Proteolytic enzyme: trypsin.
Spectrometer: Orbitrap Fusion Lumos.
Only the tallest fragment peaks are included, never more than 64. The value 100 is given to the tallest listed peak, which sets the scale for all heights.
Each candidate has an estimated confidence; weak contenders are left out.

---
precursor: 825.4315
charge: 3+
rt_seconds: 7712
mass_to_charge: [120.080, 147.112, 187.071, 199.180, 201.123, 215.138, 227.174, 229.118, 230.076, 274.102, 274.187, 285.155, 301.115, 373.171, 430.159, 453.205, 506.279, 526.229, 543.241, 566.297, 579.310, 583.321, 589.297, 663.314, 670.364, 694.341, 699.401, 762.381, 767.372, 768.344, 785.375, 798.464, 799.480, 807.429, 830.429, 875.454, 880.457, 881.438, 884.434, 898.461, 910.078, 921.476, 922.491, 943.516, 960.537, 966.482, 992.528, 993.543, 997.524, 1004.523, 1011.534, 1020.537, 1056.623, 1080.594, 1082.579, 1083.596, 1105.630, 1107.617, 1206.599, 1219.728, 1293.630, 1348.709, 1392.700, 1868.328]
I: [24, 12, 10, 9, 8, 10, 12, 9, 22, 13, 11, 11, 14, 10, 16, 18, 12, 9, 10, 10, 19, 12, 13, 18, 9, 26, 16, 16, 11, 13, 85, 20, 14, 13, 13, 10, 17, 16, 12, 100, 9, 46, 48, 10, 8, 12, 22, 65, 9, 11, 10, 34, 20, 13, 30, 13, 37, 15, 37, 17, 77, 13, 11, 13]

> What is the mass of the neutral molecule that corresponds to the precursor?
2473.273 Da, obtained as 3 × (m/z − 1.00728).

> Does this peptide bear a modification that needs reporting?
Nope.

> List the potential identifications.
* QGVQGISDLIAVSGEVNLDFADVK, almost certain

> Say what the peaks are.
898.461 = b9, 785.375 = b8, 1293.630 = y12, 993.543 = b10-H2O, 921.476 = y8, 1206.599 = y11, 1020.537 = y9, 1082.579 = b11, 694.341 = y6, 120.080 = imm. F, 579.310 = y5, 453.205 = b5-NH3, 880.457 = b9-H2O, 881.438 = b9-NH3, 768.344 = b8-NH3, 807.429 = y7, 274.102 = internal-SGE, 583.321 = b6, 147.112 = y1, 227.174 = internal-LI, 1392.700 = y13, 767.372 = b8-H2O, 285.155 = b3, 373.171 = internal-GISD, 566.297 = b6-NH3, 187.071 = internal-GE, 1011.534 = b10, 229.118 = internal-DL, 670.364 = b7, 199.180 = internal-LI-CO, 201.123 = internal-IS

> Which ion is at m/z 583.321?
The peak at m/z 583.321 is assigned to b6, which represents the first 6 residues (QGVQGI), charge 1+.

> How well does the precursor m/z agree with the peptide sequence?
A theoretical m/z of 825.4306 puts the error at +1.1 ppm.